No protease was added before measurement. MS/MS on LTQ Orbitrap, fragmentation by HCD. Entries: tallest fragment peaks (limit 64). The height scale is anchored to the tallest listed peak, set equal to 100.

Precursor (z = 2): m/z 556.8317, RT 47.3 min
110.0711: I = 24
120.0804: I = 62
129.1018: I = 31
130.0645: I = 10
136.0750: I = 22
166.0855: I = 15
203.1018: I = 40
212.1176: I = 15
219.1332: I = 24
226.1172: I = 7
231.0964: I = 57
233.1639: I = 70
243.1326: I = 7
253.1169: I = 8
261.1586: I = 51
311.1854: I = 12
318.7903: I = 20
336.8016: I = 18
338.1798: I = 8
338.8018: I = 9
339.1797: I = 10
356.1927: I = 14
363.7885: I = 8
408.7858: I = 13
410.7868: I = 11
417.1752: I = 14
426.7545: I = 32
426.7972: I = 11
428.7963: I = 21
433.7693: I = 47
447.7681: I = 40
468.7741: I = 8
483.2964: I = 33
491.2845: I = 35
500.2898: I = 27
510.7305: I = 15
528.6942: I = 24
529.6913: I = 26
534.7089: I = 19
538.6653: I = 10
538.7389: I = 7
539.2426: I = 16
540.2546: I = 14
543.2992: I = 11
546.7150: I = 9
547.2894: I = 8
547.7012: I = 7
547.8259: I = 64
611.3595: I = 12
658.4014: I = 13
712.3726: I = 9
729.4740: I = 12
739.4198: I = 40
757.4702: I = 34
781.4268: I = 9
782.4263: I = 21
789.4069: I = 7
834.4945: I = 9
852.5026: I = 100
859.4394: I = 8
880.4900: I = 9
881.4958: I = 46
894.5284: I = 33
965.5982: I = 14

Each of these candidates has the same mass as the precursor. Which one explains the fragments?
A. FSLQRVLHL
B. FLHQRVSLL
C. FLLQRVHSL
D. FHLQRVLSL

C; FLLQRVHSL.

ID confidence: firm
Peak identities: y7 at 852.50; a2 at 233.16; precursor-H2O^2 at 547.83; F immonium at 120.08; b2 at 261.16; b7^2 at 447.77; y6 at 739.42; b8^2 at 491.28; b6 at 757.47; b7 at 894.53; y8^2 at 483.30; y7^2 at 426.75; y2 at 219.13; H immonium at 110.07; y3 at 356.19; b5 at 658.40; y5 at 611.36; a6 at 729.47; y7-H2O at 834.49; y3-H2O at 338.18